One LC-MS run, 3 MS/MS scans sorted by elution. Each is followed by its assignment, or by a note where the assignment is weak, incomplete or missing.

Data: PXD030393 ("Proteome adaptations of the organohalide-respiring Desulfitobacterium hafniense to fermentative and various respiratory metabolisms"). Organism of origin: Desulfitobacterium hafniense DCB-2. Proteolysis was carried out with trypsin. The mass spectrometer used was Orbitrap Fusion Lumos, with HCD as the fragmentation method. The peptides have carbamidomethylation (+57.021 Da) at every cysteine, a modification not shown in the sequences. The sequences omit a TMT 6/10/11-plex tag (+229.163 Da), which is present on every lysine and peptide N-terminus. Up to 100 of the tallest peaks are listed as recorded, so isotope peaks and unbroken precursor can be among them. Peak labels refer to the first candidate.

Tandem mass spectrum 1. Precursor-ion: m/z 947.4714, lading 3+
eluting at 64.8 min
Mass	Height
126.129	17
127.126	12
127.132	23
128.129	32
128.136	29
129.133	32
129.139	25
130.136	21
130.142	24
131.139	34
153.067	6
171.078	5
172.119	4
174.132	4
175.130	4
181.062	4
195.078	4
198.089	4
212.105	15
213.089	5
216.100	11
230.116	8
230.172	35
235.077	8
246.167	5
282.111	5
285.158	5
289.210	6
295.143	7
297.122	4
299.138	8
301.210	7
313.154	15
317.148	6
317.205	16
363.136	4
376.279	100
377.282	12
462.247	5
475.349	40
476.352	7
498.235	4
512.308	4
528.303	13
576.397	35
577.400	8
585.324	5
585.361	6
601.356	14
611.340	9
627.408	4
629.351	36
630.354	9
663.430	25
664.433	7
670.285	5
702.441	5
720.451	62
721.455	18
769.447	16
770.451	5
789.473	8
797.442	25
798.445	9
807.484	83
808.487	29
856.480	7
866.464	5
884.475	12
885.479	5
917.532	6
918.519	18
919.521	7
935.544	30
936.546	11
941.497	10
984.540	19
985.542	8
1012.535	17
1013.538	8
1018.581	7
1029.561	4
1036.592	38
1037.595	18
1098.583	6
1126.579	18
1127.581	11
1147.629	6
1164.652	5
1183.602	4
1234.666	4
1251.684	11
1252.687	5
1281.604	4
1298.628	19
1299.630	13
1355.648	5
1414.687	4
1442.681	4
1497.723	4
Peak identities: y1 376.279; y2 475.349; y3 576.397; y4 663.430; y5 720.451; y6 807.484; y7 935.544; y8 1036.592; y9 1164.652; y10 1251.684; b1 301.210; b3 528.303; b4 629.351; b6 797.442; b7 884.475; b8 941.497; b9 1012.535; b10 1126.579; b11 1183.602; b12 1298.628; b13 1355.648; b14 1442.681; y5-H2O 702.441; y6-H2O 789.473; y7-H2O 917.532; y7-NH3 918.519; y8-H2O 1018.581; y9-NH3 1147.629; y10-NH3 1234.666; b4-H2O 611.340; b7-H2O 866.464; b12-NH3 1281.604; a4 601.356; a6 769.447; a7 856.480; a9 984.540; a10 1098.583; a14 1414.687; NT-H2O internal 198.089; QT-H2O internal 212.105; NT internal 216.100; QT internal 230.116; SM[Oxidation] internal 235.077; NTP-H2O internal 295.143; SQT-H2O internal 299.138; NTP internal 313.154; SQT internal 317.148; M[Oxidation]SQ internal 363.136; PASGAN internal 498.235; cleaved tag 230.172; tag reporter 126.129; tag reporter 127.126; tag reporter 127.132; tag reporter 128.129; tag reporter 128.136; tag reporter 129.133; tag reporter 129.139; tag reporter 130.136; tag reporter 130.142; tag reporter 131.139; y1 isotope 377.282; y2 isotope 476.352; y3 isotope 577.400; b4 isotope 630.354; y4 isotope 664.433; y5 isotope 721.455; a6 isotope 770.451; b6 isotope 798.445; y6 isotope 808.487; b7 isotope 885.479; y7-NH3 isotope 919.521; y7 isotope 936.546; a9 isotope 985.542; b9 isotope 1013.538; y8 isotope 1037.595; b10 isotope 1127.581; y10 isotope 1252.687; b12 isotope 1299.630
Likeliest peptide: AP[Oxidation]NTPASGANGDGSM[Oxidation]SQTQSGSTVK - leaning

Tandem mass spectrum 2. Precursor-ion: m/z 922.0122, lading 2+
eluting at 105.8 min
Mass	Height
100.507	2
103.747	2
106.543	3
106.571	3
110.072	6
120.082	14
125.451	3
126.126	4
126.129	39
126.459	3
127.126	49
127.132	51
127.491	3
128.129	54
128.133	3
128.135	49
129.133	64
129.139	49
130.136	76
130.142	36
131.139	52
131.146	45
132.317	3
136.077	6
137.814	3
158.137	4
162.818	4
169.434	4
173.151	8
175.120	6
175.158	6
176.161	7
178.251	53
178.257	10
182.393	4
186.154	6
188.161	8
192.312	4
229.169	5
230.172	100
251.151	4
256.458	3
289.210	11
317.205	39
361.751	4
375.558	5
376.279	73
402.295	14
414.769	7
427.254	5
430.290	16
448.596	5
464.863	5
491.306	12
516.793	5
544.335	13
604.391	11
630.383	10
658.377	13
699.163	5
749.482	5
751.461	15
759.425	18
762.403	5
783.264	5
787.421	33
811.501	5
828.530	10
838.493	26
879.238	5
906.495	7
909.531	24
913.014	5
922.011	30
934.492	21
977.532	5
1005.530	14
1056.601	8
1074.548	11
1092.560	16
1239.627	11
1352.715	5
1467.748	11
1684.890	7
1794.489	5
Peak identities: y1 376.279; y2 491.306; y3 604.391; y4 751.461; y5 838.493; y6 909.531; y7 1056.601; b1 317.205; b2 430.290; b3 544.335; b4 658.377; b5 787.421; b6 934.492; b7 1005.530; b8 1092.560; b9 1239.627; b10 1352.715; b11 1467.748; b8-H2O 1074.548; a1 289.210; a2 402.295; a4 630.383; a5 759.425; a6 906.495; a7 977.532; precursor-H2O++ 913.014; precursor++ 922.011; immonium F 120.082; cleaved tag 230.172; tag reporter 126.126; tag reporter 126.129; tag reporter 127.126; tag reporter 127.132; tag reporter 128.129; tag reporter 128.133; tag reporter 128.135; tag reporter 129.133; tag reporter 129.139; tag reporter 130.136; tag reporter 130.142; tag reporter 131.139; tag reporter 131.146
Likeliest peptide: SLNNQ[Deamidated]FASFIDK - confident
Modifications: deamidation on Q5 | Formula: C78[13C]8H133N17[15N]2O25 | Organism: Homo sapiens

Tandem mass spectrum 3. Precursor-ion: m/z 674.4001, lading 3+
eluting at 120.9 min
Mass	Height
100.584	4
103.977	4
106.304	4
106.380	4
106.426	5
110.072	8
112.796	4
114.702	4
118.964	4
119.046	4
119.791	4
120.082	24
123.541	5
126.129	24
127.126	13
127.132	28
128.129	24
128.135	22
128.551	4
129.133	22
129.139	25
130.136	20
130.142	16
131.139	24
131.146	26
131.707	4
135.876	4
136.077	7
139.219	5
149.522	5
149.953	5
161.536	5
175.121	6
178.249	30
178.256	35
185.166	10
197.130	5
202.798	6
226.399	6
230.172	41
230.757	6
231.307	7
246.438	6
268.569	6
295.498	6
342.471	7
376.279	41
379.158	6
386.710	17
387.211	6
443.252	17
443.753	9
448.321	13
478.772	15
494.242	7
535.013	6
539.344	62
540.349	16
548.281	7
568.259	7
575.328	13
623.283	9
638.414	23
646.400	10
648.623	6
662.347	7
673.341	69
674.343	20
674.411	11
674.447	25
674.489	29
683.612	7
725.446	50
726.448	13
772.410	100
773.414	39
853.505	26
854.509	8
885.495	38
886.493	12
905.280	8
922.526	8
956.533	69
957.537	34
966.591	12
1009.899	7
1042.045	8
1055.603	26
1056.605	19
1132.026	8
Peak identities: y1 376.279; y2 539.344; y3 638.414; y4 725.446; y5 853.505; y6 966.591; b6 772.410; b7 885.495; b8 956.533; b9 1055.603; immonium Y 136.077; cleaved tag 230.172; tag reporter 126.129; tag reporter 127.126; tag reporter 127.132; tag reporter 128.129; tag reporter 128.135; tag reporter 129.133; tag reporter 129.139; tag reporter 130.136; tag reporter 130.142; tag reporter 131.139; tag reporter 131.146; y2 isotope 540.349; y4 isotope 726.448; b6 isotope 773.414; y5 isotope 854.509; b7 isotope 886.493; b8 isotope 957.537; b9 isotope 1056.605
Likeliest peptide: AGEADVLAVIQSVYK - confident
Modifications: only the fixed ones | Formula: C86[13C]8H155N19[15N]2O27 | Organism: Desulfitobacterium hafniense | Peptide ends: one end was not made by the enzyme